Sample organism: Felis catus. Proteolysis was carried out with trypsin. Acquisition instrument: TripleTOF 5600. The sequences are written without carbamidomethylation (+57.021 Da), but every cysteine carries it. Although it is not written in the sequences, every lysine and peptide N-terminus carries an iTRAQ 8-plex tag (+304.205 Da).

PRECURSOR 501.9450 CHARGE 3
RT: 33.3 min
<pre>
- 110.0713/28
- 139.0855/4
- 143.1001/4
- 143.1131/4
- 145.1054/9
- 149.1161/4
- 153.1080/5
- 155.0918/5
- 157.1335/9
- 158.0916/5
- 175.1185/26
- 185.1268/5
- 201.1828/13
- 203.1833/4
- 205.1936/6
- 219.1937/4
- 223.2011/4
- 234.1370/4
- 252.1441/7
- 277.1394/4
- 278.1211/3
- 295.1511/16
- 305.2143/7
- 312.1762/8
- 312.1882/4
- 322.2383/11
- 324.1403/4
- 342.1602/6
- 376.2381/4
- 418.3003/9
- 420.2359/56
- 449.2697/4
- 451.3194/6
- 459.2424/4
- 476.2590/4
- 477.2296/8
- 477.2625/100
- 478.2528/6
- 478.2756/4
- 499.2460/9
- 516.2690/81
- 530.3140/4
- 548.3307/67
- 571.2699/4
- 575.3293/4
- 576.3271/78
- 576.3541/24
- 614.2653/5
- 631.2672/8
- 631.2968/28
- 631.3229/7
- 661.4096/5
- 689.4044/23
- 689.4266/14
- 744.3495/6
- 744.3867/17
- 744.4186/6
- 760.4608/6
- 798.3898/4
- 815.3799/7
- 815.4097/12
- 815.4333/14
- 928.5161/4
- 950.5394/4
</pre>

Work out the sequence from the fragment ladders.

Precursor m/z = 501.9450, charge = 3+, neutral mass = 1502.813 Da.

y series, read from the C-terminus, beginning at water plus a proton (19.018):
y1 175.1185: +156.1007 = R
y2 312.1762: +137.0577 = H
y3 459.2424: +147.0662 = F
y4 516.2690: +57.0266 = G
y5 631.2968: +115.0278 = D
y6 744.3867: +113.0899 = L/I
y7 815.4097: +71.0230 = A
Interval from the last y ion to the full peptide (MH+): 688.41 = a stretch that the mass alone does not identify

For the b series, read from the N-terminus and start from a proton (1.007):
b1 420.2359: +419.2286 = D with the terminal +304.21
b2 477.2625: +57.0266 = G
b3 576.3271: +99.0646 = V
b4 689.4044: +113.0773 = L/I
b5 760.4608: +71.0564 = A

The match is DGVLALDGFHR (calculated mass 1502.815 Da). Caveat: nothing in these steps tells L from I.

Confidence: 0.99
Explained peaks: {"imm(H)": 110.0713, "int(LA-CO)": 157.1335, "y1-NH3": 158.0916, "y1": 175.1185, "int(LA)": 185.1268, "y2-NH3": 295.1511, "tag ion": 305.2143, "y2": 312.1762, "b1": 420.2359, "a2": 449.2697, "y3": 459.2424, "b2": 477.2625, "y4-NH3": 499.2460, "y4": 516.2690, "a3": 548.3307, "b3": 576.3271, "y5-NH3": 614.2653, "y5": 631.2968, "b4": 689.4044, "y6": 744.3867, "b5": 760.4608, "y7-NH3": 798.3898, "y7": 815.4097, "y8": 928.5161}